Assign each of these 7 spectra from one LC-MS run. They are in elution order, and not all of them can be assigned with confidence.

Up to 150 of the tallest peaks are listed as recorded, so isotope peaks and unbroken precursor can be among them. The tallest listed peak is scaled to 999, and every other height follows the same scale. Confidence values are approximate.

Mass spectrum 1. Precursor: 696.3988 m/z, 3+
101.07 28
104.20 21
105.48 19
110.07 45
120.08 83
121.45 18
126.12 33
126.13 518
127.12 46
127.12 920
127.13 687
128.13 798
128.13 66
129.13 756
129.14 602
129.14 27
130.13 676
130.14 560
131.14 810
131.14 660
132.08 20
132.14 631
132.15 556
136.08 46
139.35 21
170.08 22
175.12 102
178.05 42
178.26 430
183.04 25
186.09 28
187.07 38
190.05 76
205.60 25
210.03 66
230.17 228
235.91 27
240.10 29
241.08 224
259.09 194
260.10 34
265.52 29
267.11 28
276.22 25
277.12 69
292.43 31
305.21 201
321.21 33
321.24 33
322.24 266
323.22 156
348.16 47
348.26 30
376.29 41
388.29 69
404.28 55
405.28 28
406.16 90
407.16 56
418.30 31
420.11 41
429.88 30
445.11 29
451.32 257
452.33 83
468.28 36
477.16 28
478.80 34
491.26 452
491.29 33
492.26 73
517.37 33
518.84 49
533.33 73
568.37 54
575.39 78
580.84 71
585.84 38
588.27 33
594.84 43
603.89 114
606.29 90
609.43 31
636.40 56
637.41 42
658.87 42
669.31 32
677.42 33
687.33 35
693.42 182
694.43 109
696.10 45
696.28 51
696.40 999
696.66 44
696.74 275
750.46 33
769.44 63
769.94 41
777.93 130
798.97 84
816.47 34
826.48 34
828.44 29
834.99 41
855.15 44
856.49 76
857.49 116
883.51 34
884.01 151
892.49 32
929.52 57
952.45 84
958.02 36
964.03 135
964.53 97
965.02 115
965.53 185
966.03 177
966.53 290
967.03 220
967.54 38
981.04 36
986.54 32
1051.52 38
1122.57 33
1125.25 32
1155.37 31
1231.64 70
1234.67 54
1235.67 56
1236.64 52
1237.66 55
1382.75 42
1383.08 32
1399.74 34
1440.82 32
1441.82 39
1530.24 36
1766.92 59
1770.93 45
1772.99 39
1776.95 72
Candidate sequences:
1) (tmtpro)-IDK(tmtpro)AVAFQN(deam)SQTR (prob. 98%)
Peaks accounted for: 101.07 [Imm-Q] | 120.08 [Imm-F] | 126.12 [reporter] | 126.13 [reporter] | 127.12 [reporter] | 127.12 [reporter] | 127.13 [reporter] | 128.13 [reporter] | 128.13 [reporter] | 129.13 [reporter] | 129.14 [reporter] | 129.14 [reporter] | 130.13 [reporter] | 130.14 [reporter] | 131.14 [reporter] | 131.14 [reporter] | 132.14 [reporter] | 132.15 [reporter] | 175.12 [y1] | 305.21 [cleaved tag] | 418.30 [b1] | 491.26 [y4] | 492.26 [y4 13C] | 518.84 [b4^2] | 533.33 [b2] | 568.37 [b5^2] | 588.27 [y5-H2O] | 603.89 [b6^2] | 606.29 [y5] | 677.42 [b7^2] | 696.40 [parent^3] | 696.74 [parent^3 13C] | 777.93 [y11^2] | 798.97 [b9^2] | 952.45 [y8] | 1051.52 [y9] | 1122.57 [y10]

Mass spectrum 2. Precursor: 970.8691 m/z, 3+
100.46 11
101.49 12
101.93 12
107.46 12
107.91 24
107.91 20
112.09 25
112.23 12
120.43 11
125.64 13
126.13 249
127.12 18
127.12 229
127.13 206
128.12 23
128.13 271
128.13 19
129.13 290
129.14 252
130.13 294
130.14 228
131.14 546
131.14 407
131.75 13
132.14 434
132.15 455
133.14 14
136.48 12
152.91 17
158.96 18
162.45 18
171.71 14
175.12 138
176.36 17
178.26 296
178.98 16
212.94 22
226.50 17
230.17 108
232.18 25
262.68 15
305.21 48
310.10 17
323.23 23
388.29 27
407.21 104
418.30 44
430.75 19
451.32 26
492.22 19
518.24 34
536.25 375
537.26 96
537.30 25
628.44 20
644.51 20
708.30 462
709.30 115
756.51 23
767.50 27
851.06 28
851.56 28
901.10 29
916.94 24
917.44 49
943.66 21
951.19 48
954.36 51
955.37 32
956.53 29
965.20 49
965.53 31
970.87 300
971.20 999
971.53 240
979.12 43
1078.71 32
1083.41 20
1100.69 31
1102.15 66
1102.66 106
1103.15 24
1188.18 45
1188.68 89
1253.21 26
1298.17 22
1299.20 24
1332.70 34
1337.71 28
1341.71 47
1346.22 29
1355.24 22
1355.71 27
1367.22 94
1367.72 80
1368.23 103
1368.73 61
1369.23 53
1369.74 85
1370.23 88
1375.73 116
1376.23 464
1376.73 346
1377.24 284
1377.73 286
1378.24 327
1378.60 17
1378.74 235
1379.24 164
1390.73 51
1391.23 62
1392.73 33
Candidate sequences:
1) (tmtpro)-IK(tmtpro)VEK(tmtpro)PVVEMDGDEMTR + a sodium ion in place of a proton (+21.982 Da) (site open) (prob. 90%)
Peaks accounted for: 112.09 [Imm-R-NH3] | 126.13 [reporter] | 127.12 [reporter] | 127.12 [reporter] | 127.13 [reporter] | 128.12 [reporter] | 128.13 [reporter] | 128.13 [reporter] | 129.13 [reporter] | 129.14 [reporter] | 130.13 [reporter] | 130.14 [reporter] | 131.14 [reporter] | 131.14 [reporter] | 132.14 [reporter] | 132.15 [reporter] | 133.14 [reporter] | 175.12 [y1] | 305.21 [cleaved tag] | 407.21 [y3] | 418.30 [b1] | 518.24 [y4-H2O] | 536.25 [y4] | 537.26 [y4 13C] | 708.30 [y6] | 709.30 [y6 13C] | 954.36 [y8] | 955.37 [y8 13C] | 965.20 [parent-NH3^3] | 965.53 [parent-NH3^3 13C] | 970.87 [parent^3] | 971.20 [parent^3 13C] | 971.53 [parent^3 13C2] | 979.12 [b9^2] | 1083.41 [y9] | 1100.69 [b4] | 1102.15 [b11^2] | 1102.66 [b11^2 13C] | 1103.15 [b11^2 13C2] | 1188.18 [b13^2] | 1188.68 [b13^2 13C] | 1378.60 [y12]

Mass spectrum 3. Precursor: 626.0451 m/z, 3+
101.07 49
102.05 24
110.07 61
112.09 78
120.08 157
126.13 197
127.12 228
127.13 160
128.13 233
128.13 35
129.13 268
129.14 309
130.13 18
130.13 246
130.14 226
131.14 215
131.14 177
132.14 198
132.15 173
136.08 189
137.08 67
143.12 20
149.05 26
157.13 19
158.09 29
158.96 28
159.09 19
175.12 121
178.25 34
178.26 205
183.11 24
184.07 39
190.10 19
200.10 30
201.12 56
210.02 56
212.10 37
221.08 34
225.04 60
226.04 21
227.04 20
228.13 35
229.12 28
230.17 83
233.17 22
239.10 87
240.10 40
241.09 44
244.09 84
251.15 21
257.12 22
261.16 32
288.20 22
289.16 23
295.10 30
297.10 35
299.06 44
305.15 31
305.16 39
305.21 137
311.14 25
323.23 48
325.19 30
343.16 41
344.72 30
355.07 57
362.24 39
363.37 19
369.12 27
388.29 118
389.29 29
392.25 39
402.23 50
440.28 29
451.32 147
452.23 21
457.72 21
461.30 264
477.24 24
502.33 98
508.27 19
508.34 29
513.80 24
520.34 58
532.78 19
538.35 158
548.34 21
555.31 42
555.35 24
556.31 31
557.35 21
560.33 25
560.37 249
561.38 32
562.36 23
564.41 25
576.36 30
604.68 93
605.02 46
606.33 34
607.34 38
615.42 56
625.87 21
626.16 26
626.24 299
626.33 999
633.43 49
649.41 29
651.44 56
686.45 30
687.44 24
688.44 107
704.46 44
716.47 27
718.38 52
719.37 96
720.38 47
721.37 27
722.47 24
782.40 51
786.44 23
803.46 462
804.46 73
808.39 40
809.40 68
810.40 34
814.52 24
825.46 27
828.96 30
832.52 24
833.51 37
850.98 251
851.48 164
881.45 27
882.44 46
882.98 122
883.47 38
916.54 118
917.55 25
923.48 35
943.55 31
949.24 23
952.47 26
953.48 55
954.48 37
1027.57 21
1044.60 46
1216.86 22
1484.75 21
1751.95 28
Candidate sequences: no reliable match

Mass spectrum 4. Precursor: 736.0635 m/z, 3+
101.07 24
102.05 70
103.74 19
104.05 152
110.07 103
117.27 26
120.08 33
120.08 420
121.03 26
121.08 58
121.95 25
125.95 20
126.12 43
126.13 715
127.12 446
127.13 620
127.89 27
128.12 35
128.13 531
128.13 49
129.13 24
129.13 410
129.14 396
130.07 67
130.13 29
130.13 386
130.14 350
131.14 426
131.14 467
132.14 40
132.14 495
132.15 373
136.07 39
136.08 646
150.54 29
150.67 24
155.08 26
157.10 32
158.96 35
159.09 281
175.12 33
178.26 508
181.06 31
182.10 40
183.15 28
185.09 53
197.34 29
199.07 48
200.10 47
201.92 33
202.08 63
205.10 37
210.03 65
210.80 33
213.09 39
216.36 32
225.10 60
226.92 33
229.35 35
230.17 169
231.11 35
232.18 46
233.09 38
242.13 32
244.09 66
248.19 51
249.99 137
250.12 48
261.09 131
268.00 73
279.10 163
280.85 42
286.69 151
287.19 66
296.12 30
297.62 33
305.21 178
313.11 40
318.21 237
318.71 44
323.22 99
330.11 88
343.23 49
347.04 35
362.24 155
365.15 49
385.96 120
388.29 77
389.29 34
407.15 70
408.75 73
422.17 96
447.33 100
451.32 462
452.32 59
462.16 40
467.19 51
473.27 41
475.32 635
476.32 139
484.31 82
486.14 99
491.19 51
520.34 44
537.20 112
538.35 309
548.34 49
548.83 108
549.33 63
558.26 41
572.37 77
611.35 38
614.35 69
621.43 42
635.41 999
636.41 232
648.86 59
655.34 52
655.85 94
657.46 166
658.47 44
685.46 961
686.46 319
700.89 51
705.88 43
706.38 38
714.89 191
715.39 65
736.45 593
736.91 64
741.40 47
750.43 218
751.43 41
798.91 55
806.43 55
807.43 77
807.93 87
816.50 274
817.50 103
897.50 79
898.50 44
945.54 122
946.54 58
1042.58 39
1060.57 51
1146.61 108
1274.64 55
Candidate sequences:
1) (tmtpro)-GLPIMESNYFDPSK(tmtpro) (prob. 99%)
Peaks accounted for: 102.05 [Imm-E] | 104.05 [Imm-M] | 120.08 [Imm-F] | 121.08 [Imm-F 13C] | 126.12 [reporter] | 126.13 [reporter] | 127.12 [reporter] | 127.13 [reporter] | 128.12 [reporter] | 128.13 [reporter] | 128.13 [reporter] | 129.13 [reporter] | 129.13 [reporter] | 129.14 [reporter] | 130.13 [reporter] | 130.13 [reporter] | 130.14 [reporter] | 131.14 [reporter] | 131.14 [reporter] | 132.14 [reporter] | 132.14 [reporter] | 132.15 [reporter] | 136.08 [Imm-Y] | 157.10 [int PS-CO] | 185.09 [int PS] | 202.08 [int SN] | 213.09 [int DP] | 233.09 [int ME-CO] | 261.09 [int ME] | 305.21 [cleaved tag] | 318.21 [y3^2] | 318.71 [y3^2 13C] | 362.24 [b1] | 365.15 [int SNY] | 447.33 [a2] | 451.32 [y1] | 452.32 [y1 13C] | 462.16 [int MESN] | 475.32 [b2] | 476.32 [b2 13C] | 520.34 [y2-H2O] | 538.35 [y2] | 558.26 [int PIMES] | 572.37 [b3] | 635.41 [y3] | 636.41 [y3 13C] | 657.46 [a4] | 658.47 [a4 13C] | 685.46 [b4] | 686.46 [b4 13C] | 750.43 [y4] | 751.43 [y4 13C] | 816.50 [b5] | 817.50 [b5 13C] | 897.50 [y5] | 898.50 [y5 13C] | 945.54 [b6] | 946.54 [b6 13C] | 1060.57 [y6] | 1146.61 [b8]

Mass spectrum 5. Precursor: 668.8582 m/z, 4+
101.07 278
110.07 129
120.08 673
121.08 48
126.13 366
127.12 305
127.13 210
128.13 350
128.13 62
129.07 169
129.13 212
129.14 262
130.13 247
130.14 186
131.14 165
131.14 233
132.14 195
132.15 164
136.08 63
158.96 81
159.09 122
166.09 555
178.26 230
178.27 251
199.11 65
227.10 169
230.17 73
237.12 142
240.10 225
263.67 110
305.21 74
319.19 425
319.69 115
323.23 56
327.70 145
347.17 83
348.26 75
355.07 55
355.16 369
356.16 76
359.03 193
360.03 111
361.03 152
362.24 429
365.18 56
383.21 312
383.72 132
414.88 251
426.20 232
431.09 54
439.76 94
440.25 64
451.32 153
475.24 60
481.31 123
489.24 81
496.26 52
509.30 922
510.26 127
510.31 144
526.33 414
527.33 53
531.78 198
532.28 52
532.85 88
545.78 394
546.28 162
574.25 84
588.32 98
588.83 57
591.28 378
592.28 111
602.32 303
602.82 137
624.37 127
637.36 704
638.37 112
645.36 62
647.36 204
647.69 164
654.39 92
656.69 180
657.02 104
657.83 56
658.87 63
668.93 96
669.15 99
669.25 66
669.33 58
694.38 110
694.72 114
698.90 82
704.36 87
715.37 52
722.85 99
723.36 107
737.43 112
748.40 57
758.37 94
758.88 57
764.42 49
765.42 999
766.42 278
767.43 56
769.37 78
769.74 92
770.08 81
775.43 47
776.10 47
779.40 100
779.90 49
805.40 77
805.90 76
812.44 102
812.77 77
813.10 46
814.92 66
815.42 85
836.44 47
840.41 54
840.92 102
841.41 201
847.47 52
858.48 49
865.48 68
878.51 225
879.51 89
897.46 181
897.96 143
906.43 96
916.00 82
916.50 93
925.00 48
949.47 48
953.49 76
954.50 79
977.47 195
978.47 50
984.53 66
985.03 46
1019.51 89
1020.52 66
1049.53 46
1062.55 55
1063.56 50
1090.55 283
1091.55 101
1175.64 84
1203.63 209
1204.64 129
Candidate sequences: no confident match

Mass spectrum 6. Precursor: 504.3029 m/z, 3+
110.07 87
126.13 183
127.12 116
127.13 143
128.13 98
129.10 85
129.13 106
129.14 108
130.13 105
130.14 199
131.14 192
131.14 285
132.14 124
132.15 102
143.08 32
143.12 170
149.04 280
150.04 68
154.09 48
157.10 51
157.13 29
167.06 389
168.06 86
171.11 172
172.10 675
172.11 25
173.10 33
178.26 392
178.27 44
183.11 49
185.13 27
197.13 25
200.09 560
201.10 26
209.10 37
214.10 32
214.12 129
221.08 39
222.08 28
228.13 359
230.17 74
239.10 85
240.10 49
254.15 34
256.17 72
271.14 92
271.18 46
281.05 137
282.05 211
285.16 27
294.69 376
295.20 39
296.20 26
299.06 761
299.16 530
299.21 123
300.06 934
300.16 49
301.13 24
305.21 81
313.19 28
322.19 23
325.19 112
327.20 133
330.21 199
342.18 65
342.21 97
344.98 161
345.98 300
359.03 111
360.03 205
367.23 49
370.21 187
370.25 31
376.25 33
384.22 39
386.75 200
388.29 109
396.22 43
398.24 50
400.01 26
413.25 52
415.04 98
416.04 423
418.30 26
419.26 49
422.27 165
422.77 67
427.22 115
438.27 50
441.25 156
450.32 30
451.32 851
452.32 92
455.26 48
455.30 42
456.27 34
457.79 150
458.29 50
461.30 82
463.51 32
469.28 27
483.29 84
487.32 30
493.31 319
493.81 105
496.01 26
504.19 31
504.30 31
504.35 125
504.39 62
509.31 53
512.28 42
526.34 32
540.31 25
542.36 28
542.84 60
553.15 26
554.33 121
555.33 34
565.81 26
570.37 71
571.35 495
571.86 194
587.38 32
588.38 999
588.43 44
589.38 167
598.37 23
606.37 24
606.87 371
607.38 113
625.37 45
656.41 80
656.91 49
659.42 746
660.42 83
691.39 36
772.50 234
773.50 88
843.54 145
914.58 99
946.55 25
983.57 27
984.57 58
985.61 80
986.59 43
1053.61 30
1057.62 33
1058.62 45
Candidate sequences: no reliable match

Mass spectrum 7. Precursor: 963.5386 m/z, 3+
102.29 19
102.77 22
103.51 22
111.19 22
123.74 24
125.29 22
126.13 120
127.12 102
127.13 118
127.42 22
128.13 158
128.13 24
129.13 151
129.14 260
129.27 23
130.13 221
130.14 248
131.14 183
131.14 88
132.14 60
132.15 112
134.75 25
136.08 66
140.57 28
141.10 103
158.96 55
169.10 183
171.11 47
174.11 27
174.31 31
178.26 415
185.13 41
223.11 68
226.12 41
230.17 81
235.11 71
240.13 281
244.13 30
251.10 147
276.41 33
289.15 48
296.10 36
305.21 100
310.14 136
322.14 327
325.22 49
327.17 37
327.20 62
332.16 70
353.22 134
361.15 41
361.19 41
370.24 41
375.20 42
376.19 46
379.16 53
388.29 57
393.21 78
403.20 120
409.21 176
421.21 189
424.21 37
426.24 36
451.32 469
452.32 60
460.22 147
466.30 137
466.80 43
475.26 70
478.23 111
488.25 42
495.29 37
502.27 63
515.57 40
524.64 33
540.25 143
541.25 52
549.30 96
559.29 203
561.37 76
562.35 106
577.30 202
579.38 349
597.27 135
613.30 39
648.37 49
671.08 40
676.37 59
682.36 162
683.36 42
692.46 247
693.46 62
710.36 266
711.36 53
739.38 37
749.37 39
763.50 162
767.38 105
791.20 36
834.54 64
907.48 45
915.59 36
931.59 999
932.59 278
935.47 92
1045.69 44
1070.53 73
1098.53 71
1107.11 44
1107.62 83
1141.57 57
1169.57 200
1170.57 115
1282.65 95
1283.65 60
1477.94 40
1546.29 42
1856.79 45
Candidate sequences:
1) SYAVVGVPPDVMGIGPAYAIPAALQK(tmtpro) (prob. 90%)
Peaks accounted for: 126.13 [reporter] | 127.12 [reporter] | 127.13 [reporter] | 128.13 [reporter] | 128.13 [reporter] | 129.13 [reporter] | 129.14 [reporter] | 130.13 [reporter] | 130.14 [reporter] | 131.14 [reporter] | 131.14 [reporter] | 132.14 [reporter] | 132.15 [reporter] | 136.08 [Imm-Y] | 141.10 [int PA-CO] | 169.10 [int PA] | 171.11 [int AV] | 185.13 [int AI] | 223.11 [a2] | 226.12 [int GPA] | 235.11 [int YA] | 240.13 [int PAA] | 251.10 [b2] | 305.21 [cleaved tag] | 310.14 [int PPD] | 322.14 [b3] | 327.20 [int AVVG] | 332.16 [int PAY] | 353.22 [int VGVP] | 393.21 [a4] | 403.20 [b4-H2O] | 409.21 [int VPPD] | 421.21 [b4] | 451.32 [y1] | 452.32 [y1 13C] | 466.30 [y6^2] | 466.80 [y6^2 13C] | 502.27 [b5-H2O] | 540.25 [int PPDVM] | 549.30 [a6] | 559.29 [b6-H2O] | 561.37 [y2-H2O] | 562.35 [y2-NH3] | 577.30 [b6] | 579.38 [y2] | 597.27 [int PPDVMG] | 613.30 [int PDVMGI] | 648.37 [a7] | 676.37 [b7] | 692.46 [y3] | 693.46 [y3 13C] | 763.50 [y4] | 834.54 [y5] | 931.59 [y6] | 932.59 [y6 13C]

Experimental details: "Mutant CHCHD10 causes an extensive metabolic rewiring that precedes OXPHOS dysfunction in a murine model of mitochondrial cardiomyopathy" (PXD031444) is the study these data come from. Sample species: Mus musculus. Experimental condition: material: heart. The peptides result from digestion with trypsin. Setup: Orbitrap Fusion Lumos, HCD.